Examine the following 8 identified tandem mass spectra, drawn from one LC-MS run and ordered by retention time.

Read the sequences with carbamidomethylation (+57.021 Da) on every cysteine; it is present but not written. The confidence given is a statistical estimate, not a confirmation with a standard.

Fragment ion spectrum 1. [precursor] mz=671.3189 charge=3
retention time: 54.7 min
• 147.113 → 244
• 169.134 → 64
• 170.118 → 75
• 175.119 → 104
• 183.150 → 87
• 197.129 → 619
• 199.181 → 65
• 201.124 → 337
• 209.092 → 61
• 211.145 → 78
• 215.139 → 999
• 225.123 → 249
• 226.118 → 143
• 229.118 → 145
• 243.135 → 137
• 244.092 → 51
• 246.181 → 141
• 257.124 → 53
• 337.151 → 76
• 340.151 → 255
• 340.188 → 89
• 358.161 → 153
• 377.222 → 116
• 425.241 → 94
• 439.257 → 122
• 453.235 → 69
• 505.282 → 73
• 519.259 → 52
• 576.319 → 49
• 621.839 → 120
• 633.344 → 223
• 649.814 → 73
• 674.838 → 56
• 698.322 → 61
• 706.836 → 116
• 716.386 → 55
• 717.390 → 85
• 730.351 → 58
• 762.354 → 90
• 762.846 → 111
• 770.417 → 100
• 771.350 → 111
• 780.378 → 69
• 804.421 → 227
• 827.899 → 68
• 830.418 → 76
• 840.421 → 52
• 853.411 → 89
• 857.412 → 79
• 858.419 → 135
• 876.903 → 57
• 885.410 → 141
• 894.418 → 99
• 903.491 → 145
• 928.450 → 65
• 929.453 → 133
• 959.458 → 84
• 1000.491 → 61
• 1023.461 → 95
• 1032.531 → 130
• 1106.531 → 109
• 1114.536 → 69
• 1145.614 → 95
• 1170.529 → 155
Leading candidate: EIDLENKFENM[+15.9949]GAQMVK (99%)
Theoretical neutral mass: 2010.9391 Da
Protein: Chaperonin GroEL 1 (groEL1, Q1D3Y5)
Peak identities:
215.139,a2
201.124,int ID-CO
340.151,b3-H2O
225.123,b2-H2O
147.113,y1
633.344,y6
1170.529,y10
358.161,b3
229.118,int ID
246.181,y2
885.410,y15^2
243.135,b2
706.836,y12^2
377.222,y3
771.350,y13^2
762.846,y13-NH3^2
1106.531,y10-CH4SO
894.418,y8
1023.461,y9
762.354,y13-H2O^2
853.411,y15-CH4SO^2
959.458,y9-CH4SO
830.418,y8-CH4SO
649.814,y11^2
505.282,y4
453.235,b4-H2O
780.378,y7
827.899,y14^2
698.322,y12-NH3^2
876.903,y15-NH3^2
674.838,y12-CH4SO^2
257.124,int GAQ
519.259,int ENKF
244.092,int EN
576.319,y5

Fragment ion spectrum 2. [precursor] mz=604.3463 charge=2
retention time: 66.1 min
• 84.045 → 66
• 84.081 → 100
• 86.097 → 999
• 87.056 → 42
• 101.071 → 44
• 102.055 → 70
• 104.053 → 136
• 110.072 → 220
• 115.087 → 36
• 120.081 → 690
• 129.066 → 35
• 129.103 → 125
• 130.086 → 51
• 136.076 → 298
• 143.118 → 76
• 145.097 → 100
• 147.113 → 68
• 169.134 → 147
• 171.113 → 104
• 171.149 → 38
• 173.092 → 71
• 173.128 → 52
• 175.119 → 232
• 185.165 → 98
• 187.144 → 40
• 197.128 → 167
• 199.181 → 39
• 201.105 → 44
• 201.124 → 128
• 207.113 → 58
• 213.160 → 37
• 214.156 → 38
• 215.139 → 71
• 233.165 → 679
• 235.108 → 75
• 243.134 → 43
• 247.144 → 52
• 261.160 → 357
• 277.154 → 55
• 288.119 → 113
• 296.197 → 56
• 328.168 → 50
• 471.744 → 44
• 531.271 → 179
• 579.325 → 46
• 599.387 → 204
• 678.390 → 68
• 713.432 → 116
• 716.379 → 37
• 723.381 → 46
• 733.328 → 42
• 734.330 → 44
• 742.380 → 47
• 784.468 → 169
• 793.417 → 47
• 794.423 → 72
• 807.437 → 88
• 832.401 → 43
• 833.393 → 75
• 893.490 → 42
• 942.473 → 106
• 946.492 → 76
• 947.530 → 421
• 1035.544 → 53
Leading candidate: FIYANPTLLR (99%)
Theoretical neutral mass: 1206.6761 Da
Protein: histidine kinase (MXAN_0095, Q1DG45)
Peak identities:
86.097,immonium L/I
120.081,immonium F
233.165,a2
947.530,y8
261.160,b2
136.076,immonium Y
175.119,y1
599.387,y5
784.468,y7
197.128,int TL-H2O
713.432,y6
235.108,int YA
215.139,int TL
207.113,int YA-CO
277.154,int IY
87.056,immonium N
187.144,int TL-CO
Further peaks fit a co-eluting peptide: TADIEAVLGYR (2+), giving b2 173.092, b3 288.119, y6 678.390, y7 807.437, y9 1035.544

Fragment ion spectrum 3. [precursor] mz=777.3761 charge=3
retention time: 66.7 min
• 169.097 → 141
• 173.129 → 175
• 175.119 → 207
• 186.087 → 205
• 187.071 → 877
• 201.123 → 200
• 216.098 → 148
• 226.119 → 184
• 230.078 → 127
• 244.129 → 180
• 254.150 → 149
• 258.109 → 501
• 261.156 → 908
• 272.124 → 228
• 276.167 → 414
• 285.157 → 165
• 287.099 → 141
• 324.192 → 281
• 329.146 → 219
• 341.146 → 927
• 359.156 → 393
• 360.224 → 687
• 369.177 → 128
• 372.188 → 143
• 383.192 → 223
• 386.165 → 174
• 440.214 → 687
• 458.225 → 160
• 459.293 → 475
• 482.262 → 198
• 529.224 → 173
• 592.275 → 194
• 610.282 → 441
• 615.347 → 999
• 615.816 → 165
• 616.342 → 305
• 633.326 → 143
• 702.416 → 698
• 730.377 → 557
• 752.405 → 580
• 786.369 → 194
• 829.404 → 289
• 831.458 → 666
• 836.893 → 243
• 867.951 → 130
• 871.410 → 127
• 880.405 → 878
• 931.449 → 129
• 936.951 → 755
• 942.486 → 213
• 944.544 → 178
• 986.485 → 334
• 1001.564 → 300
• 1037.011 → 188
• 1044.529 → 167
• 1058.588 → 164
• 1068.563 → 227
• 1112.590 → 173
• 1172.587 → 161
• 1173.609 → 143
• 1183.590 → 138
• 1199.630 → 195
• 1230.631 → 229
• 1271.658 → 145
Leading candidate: DAATVISTMQEDMGKHPIETR (99%)
Theoretical neutral mass: 2329.1042 Da
Protein: Uncharacterized protein (MXAN_3953, Q1D5E0)
Peak identities:
615.347,y5
341.146,b4-H2O
880.405,y15^2
187.071,b2
936.951,y16^2
440.214,b5-H2O
752.405,y6
258.109,b3
276.167,y2
359.156,b4
986.485,y17^2
836.893,y14^2
1068.563,y9
175.119,y1
201.123,int TV
786.369,y13^2
1037.011,y18^2
226.119,int AAT-H2O
244.129,int AAT
173.129,int TV-CO
458.225,b5
1183.590,y10
871.410,y15-H2O^2

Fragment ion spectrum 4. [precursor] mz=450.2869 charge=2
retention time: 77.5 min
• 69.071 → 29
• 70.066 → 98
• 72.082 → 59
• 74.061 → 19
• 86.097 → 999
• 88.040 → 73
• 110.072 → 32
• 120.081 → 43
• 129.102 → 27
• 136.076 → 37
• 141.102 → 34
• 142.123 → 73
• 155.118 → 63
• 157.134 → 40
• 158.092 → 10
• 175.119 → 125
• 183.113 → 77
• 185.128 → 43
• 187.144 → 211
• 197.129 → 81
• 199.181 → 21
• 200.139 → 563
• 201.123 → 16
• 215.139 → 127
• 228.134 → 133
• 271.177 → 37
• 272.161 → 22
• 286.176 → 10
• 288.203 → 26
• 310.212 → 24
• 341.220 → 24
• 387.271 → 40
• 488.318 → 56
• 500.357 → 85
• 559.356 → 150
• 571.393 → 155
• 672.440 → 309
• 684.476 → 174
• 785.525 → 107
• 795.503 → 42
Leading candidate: NILASILR (99%)
Theoretical neutral mass: 898.5600 Da
Protein: RND transporter, hydrophobe/amphiphile efflux-1 (HAE1) family (MXAN_2967, Q1D847)
Peak identities:
86.097,immonium L/I
200.139,a2
672.440,y6
559.356,y5
228.134,b2
175.119,y1
785.525,y7
183.113,int SI-H2O
488.318,y4
185.128,int LA
157.134,int LA-CO
271.177,y2-NH3
288.203,y2
341.220,b3
272.161,int LAS
201.123,int SI
158.092,y1-NH3
Further peaks fit a co-eluting peptide: ITLALVLR (2+), giving b2 215.139, y3 387.271, y4 500.357, y5 571.393, y6 684.476

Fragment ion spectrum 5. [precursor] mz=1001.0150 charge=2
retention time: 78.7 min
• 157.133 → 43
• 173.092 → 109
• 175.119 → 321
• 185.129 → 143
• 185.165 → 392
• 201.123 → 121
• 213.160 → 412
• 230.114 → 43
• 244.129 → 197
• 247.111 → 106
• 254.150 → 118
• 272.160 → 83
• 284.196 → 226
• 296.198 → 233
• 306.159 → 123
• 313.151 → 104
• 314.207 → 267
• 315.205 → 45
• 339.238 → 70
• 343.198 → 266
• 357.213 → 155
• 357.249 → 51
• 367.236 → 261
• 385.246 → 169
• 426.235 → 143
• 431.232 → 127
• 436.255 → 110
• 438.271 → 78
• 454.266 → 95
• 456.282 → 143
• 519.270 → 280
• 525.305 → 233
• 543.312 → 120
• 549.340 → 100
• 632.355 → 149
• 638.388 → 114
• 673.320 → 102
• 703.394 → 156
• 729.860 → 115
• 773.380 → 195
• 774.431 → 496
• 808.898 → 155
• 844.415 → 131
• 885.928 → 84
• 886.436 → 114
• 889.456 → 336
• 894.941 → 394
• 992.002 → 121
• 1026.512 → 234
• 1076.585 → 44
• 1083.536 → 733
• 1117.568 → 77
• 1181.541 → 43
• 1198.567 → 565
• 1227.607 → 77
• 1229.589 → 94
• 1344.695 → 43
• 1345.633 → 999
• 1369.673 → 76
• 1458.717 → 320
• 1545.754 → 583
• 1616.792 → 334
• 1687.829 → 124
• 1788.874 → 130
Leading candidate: IVTAASLFDGHDAAINVMR (99%)
Theoretical neutral mass: 2000.0149 Da
Protein: Fused isobutyryl-CoA mutase (icmF, Q1DA41)
Peak identities:
1345.633,y12
1083.536,y10
1545.754,y14
1198.567,y11
774.431,y7
213.160,b2
894.941,y17^2
185.165,a2
889.456,y8
1616.792,y15
175.119,y1
1458.717,y13
519.270,y4
314.207,b3
343.198,int VTAA
367.236,b4-H2O
1026.512,y9
296.198,b3-H2O
525.305,b6-H2O
244.129,int TAA
773.380,y14^2
385.246,b4
703.394,y6
808.898,y15^2
632.355,y5
456.282,b5
185.129,int AI
844.415,y16^2
1788.874,y17
1687.829,y16
306.159,y2
201.123,int VT
992.002,precursor-H2O^2
543.312,b6
254.150,int VTA-H2O
729.860,y13^2
638.388,b7-H2O
886.436,y17-NH3^2
173.092,int TA
673.320,y12^2
885.928,y17-H2O^2
272.160,int VTA
438.271,b5-H2O
1227.607,b12
1369.673,b14
357.249,a4
157.133,int AI-CO
230.114,int AAS
1181.541,y11-NH3

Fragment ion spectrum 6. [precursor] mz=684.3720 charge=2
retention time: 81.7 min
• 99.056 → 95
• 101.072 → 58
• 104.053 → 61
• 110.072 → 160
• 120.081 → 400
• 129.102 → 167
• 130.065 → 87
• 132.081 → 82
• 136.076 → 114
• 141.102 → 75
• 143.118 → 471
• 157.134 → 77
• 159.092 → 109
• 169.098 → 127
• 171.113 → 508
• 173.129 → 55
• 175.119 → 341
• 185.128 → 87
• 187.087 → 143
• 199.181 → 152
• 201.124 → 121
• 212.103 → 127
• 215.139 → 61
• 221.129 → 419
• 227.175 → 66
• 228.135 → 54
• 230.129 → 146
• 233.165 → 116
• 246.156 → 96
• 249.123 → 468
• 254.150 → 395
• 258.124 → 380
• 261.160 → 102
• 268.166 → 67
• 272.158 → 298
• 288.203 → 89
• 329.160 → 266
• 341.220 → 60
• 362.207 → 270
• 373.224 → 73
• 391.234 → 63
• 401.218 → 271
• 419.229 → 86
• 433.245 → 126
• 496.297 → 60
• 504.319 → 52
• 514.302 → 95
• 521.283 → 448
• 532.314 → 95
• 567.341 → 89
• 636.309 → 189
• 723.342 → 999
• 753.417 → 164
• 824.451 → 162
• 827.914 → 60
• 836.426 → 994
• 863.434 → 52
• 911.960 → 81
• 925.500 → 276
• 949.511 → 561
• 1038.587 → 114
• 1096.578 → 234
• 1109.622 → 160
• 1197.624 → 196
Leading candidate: AVTFLISDFQAR (99%)
Theoretical neutral mass: 1366.7245 Da
Protein: VWFA domain-containing protein (MXAN_5665, Q1D0M0)
Peak identities:
723.342,y6
836.426,y7
949.511,y8
171.113,b2
143.118,a2
249.123,int TF
521.283,y4
221.129,int TF-CO
120.081,immonium F
254.150,b3-H2O
175.119,y1
272.158,b3
401.218,b4-H2O
362.207,int TFL
1096.578,y9
1197.624,y10
636.309,y5
199.181,int LI-CO
201.124,int VT
233.165,int FL-CO
261.160,int FL
246.156,y2
532.314,b5
514.302,b5-H2O
419.229,b4
227.175,int LI
391.234,a4
101.072,immonium Q
173.129,int VT-CO
504.319,a5

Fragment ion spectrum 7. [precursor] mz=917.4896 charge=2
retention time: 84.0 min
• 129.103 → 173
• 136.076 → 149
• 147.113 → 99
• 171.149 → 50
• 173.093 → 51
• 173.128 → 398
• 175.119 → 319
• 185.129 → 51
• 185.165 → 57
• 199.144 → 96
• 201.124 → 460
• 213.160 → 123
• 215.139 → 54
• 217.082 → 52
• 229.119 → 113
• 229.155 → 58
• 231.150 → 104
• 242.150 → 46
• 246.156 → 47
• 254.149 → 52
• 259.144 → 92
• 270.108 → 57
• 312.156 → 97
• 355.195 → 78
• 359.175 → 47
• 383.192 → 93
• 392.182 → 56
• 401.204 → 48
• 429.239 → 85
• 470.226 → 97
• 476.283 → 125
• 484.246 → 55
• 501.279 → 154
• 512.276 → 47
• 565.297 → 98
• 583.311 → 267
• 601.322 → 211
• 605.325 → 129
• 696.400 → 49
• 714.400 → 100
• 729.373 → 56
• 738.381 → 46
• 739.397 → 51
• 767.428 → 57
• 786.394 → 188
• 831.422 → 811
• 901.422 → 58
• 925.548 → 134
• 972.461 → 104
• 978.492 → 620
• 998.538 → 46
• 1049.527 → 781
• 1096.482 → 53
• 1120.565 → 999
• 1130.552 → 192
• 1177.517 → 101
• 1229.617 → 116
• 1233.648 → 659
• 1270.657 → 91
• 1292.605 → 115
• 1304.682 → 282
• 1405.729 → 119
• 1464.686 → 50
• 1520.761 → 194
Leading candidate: TVLDTAIAAFPEESTLR (90%)
Theoretical neutral mass: 1832.9520 Da
Protein: Tetratricopeptide repeat protein (MXAN_1324, Q1DCP2)
Peak identities:
1120.565,y10
831.422,y7
1049.527,y9
1233.648,y11
978.492,y8
201.124,b2
173.128,a2
175.119,y1
1304.682,y12
583.311,b6-H2O
601.322,b6
1520.761,y14
605.325,y5
476.283,y4
213.160,int VL
1405.729,y13
229.119,int LD
714.400,b7
429.239,b4
185.165,int VL-CO
767.428,b8-H2O
215.139,int TL
217.082,int DT
173.093,int TA
185.129,int AI
696.400,b7-H2O
401.204,int LDTA
512.276,b5-H2O

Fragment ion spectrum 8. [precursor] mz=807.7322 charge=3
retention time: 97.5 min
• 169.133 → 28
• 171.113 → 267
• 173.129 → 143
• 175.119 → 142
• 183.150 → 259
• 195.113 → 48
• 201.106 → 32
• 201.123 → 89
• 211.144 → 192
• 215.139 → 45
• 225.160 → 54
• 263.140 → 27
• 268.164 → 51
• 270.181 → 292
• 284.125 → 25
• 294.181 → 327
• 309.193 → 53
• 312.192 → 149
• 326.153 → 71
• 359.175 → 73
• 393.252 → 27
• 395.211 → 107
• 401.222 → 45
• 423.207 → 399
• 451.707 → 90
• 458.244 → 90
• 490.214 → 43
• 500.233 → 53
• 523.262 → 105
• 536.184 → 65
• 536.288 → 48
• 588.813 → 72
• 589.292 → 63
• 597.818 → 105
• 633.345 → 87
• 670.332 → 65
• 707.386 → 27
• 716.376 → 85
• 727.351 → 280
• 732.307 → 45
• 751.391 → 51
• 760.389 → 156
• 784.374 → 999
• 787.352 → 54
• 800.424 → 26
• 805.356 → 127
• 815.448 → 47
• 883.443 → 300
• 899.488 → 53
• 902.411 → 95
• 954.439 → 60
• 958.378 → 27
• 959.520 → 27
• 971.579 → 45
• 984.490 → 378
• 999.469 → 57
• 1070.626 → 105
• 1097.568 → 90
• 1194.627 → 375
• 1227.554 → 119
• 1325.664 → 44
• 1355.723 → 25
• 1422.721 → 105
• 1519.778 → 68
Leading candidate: AVVMGMTDPPPMPLTVGGFYNAR (99%)
Theoretical neutral mass: 2420.1691 Da
Protein: Beta-ketoacyl synthase family protein (MXAN_5868, Q1D018)
Peak identities:
784.374,y7
423.207,int PPPM
984.490,y9
1194.627,y11
294.181,int PLT-H2O
883.443,y8
270.181,b3
727.351,y6
171.113,b2
183.150,int PL-CO
211.144,int PL
760.389,y14^2
312.192,int PLT
173.129,int TV-CO
175.119,y1
805.356,b8
1227.554,b12
1422.721,y13
523.262,y4
597.818,y11^2
902.411,b9
458.244,b5
1097.568,y10
201.123,int TV
633.345,int PPPMPL
588.813,y11-H2O^2
326.153,int PPM
1519.778,y14
670.332,y5
999.469,b10
787.352,b8-H2O
751.391,y14-H2O^2
536.288,int PPMPL
195.113,int PP
401.222,b4
215.139,int LT
1325.664,y12

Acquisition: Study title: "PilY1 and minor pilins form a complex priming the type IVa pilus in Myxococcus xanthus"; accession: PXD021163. Taxonomy: Myxococcus xanthus DK 1622. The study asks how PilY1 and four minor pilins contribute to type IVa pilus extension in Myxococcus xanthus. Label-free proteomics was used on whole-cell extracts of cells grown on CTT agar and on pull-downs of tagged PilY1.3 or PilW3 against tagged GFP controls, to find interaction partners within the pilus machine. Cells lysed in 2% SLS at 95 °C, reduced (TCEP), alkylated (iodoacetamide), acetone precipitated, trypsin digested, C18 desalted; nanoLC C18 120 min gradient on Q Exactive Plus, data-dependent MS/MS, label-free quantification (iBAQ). Sample conditions: strain: DK1622 derivative. The digestion used trypsin.